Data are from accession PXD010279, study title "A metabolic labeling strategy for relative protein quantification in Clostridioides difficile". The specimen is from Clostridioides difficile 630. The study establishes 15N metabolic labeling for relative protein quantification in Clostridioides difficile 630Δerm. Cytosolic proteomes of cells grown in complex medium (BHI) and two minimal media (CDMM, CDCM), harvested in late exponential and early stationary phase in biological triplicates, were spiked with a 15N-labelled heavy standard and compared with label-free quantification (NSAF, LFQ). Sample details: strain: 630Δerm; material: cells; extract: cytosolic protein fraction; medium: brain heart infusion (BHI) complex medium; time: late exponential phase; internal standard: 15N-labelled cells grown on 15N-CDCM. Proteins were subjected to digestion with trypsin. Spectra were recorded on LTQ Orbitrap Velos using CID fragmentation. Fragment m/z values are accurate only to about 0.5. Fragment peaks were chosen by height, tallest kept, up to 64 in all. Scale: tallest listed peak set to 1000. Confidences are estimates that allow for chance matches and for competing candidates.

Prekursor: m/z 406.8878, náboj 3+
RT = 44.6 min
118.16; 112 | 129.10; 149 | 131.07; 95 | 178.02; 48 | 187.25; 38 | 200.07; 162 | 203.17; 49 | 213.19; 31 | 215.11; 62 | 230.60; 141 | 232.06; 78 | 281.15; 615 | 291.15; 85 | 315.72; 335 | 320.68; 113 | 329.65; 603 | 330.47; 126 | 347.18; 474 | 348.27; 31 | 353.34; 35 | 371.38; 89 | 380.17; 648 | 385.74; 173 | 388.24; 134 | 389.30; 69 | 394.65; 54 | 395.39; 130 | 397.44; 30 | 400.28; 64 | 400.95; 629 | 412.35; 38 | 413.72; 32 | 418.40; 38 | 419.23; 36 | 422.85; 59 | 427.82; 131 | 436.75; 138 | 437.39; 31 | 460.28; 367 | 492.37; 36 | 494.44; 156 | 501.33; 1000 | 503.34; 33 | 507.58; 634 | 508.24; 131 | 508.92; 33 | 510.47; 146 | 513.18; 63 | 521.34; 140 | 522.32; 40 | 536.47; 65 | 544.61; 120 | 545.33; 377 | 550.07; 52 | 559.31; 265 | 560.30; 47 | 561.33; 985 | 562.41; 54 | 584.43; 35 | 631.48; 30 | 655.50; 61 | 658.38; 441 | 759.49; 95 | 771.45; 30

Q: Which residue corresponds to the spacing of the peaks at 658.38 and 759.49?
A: They sit 101.11 apart, and that matches threonine (T) (residue mass 101.05).

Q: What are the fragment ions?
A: 200.07 is b2; 215.11 is y2-NH3; 230.60 is y4++; 281.15 is y5++; 320.68 is b6-H2O++; 329.65 is b6++; 347.18 is y3; 371.38 is b7-H2O++; 380.17 is b7++; 395.39 is y7-H2O++; 400.95 is prec-H2O+++; 412.35 is b4; 427.82 is b8-H2O++; 436.75 is b8++; 460.28 is y4; 494.44 is b9++; 510.47 is y9++; 559.31 is b5; 560.30 is b5 isotope; 561.33 is y5; 562.41 is y5 isotope; 658.38 is b6; 759.49 is b7

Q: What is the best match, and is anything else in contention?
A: AKPDFVTIDGR
Certainty: confident, 99%

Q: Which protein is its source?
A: Oxidative stress glutamate synthase (CD630_08280, Q18A21), residues 314 to 324.